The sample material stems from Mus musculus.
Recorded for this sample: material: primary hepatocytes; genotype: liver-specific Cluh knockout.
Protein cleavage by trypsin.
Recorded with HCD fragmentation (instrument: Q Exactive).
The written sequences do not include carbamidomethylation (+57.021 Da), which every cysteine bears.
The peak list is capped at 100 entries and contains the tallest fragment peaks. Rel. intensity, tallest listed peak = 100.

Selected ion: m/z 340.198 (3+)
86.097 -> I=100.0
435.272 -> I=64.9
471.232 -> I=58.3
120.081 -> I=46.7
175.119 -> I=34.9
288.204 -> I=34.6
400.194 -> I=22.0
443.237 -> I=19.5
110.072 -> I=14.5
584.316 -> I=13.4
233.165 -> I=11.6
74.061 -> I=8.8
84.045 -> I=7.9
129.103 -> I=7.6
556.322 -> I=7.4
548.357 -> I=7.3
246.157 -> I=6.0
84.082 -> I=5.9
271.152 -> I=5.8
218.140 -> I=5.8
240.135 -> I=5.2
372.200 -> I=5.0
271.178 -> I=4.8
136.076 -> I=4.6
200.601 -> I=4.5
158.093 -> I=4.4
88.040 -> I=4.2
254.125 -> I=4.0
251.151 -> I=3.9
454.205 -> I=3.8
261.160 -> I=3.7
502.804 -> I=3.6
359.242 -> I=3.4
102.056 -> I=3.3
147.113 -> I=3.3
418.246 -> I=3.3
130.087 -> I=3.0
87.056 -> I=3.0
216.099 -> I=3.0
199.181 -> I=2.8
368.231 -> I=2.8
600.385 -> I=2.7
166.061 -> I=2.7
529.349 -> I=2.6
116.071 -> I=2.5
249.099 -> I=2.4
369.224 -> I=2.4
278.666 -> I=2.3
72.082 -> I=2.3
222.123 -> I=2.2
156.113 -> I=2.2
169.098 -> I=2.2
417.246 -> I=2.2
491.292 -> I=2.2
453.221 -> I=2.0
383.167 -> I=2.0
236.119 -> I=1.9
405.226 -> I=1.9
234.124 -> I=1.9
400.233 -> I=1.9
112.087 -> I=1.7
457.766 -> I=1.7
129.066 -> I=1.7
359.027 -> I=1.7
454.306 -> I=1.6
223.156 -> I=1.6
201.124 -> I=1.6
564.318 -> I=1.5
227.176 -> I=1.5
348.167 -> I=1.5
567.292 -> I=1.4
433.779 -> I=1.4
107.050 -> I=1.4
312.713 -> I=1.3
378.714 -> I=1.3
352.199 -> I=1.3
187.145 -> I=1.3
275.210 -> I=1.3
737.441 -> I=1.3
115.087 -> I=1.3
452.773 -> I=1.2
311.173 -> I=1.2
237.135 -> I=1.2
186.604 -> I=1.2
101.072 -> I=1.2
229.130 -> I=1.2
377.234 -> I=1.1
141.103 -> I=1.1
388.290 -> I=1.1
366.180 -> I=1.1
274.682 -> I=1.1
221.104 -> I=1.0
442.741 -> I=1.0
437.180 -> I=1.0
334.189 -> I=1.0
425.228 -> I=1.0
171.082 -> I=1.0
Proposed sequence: NREALFLR
Chance of being right: 99%
Modified residues: none | Explained intensity: 75% | Precursor neutral mass: 1017.572 Da | Residues the ladder does not order: none
Fragment annotation:
86.097  Imm-L/I
435.272  y3
471.232  b4
120.081  Imm-F
175.119  y1
288.204  y2
400.194  b3
443.237  a4
584.316  b5
233.165  int. LF-CO
84.045  Imm-E-H2O
556.322  a5
548.357  y4
271.152  b2
218.140  y3++
372.200  a3
271.178  y2-NH3
200.601  b3++
158.093  y1-NH3
254.125  b2-NH3
454.205  b4-NH3
261.160  int. LF
102.056  Imm-E
418.246  y3-NH3
87.056  a1
453.221  b4-H2O
383.167  b3-NH3
236.119  b4++
112.087  Imm-R-NH3
567.292  b5-NH3
452.773  y7++
274.682  y4++